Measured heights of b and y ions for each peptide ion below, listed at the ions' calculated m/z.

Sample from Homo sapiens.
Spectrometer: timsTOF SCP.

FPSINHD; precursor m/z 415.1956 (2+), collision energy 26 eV
585.263/100% y5
385.147/70% y3
682.315/67% y6
271.104/62% y2
696.346/43% b6
498.231/38% y4

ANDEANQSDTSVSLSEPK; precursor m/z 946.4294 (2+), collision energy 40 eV
301.114/100% b3
573.324/70% y5
743.295/64% b7
373.208/58% y3
1149.563/58% y11
244.166/57% y2
1062.531/53% y10
1277.622/53% y12
660.356/53% y6
430.157/52% b4
759.425/51% y7
1046.402/50% b10
460.240/49% y4
1391.665/48% y13
846.457/39% y8
1232.503/39% b12
947.504/38% y9
830.328/36% b8
1133.434/36% b11
501.194/35% b5
615.237/28% b6
945.354/27% b9
1462.702/7% y14

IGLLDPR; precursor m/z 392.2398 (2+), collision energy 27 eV
272.172/100% y2
670.388/47% y6
500.283/21% y4
613.367/18% y5
387.199/14% y3
397.281/7% b4
512.308/7% b5
284.197/4% b3

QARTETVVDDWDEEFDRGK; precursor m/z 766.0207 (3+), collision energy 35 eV
591.265/100% y9++
360.235/92% y3
751.373/87% y6
1000.506/77% b9
457.252/55% b4
475.262/53% y4
1046.964/41% b17++
1115.533/37% b10
773.344/36% b13++

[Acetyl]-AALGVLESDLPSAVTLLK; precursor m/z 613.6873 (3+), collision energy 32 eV
414.763/100% y8++
355.198/44% b4
298.176/37% b3
828.519/33% y8
1056.630/29% y10
567.350/25% b6
454.266/24% b5
573.397/23% y5
731.466/20% y7
644.434/19% y6
696.393/15% b7
1143.662/15% y11
898.452/8% b9

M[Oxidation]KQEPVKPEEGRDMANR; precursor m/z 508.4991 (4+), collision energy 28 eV
587.767/100% y10++
749.875/33% y13++
474.719/31% y8++
542.279/31% b9++
606.800/30% b10++
729.360/30% b6
360.199/27% y3
651.815/20% y11++
315.649/19% b5++
713.361/18% b12++
410.198/18% y7++
533.239/18% b4
635.311/18% b11++
404.196/15% b3
539.241/15% y9++
630.292/13% b5
836.395/13% b14++
491.239/12% y4
819.389/11% y7
276.138/11% b2
606.266/10% y5
701.349/9% y12++

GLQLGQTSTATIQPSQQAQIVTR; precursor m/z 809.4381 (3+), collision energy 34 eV
564.312/100% y10++
735.407/96% y13++
628.341/86% y11++
408.240/65% y7++
815.473/61% y7
412.255/56% b4
770.926/51% y14++
864.966/49% y16++
597.336/47% b6
299.171/44% b3
684.883/39% y12++
698.383/38% b7
1128.601/38% y21++
915.489/37% y17++
785.415/35% b8
488.319/35% y4
375.235/35% y3
687.415/33% y6
886.463/33% b9
1171.632/33% b12
469.277/32% b5
1058.548/31% b11
1127.617/31% y10
616.378/25% y5
943.532/24% y8
276.167/23% y2
957.500/23% b10
1008.029/21% y19++
1299.690/15% b13
1030.564/14% y9
1255.675/8% y11

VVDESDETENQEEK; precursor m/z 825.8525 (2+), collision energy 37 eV
443.214/100% b4
647.299/63% y5
774.315/49% b7
645.273/47% b6
533.257/45% y4
1118.448/45% b10
877.390/44% y7
276.155/42% y2
405.198/41% y3
776.342/34% y6
1121.459/33% y9
314.171/30% b3
530.246/30% b5
1208.491/27% y10
1006.432/9% y8

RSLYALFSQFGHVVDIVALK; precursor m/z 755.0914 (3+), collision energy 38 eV
860.944/100% b15++
851.477/83% b7
917.486/80% b16++
497.308/78% y9++
704.362/77% b12++
469.758/76% b8++
331.234/75% y3
599.353/71% y11++
591.325/70% b5
753.896/67% b13++
803.430/66% b14++
704.409/64% b6
1066.568/64% b9
967.020/60% b17++
607.322/57% b10++
260.197/44% y2
1050.631/43% y10
1270.658/42% b11
1213.636/40% b10
658.413/37% y6
856.550/36% y8
543.386/32% y5
938.509/28% b8
757.482/20% y7
663.382/18% y12++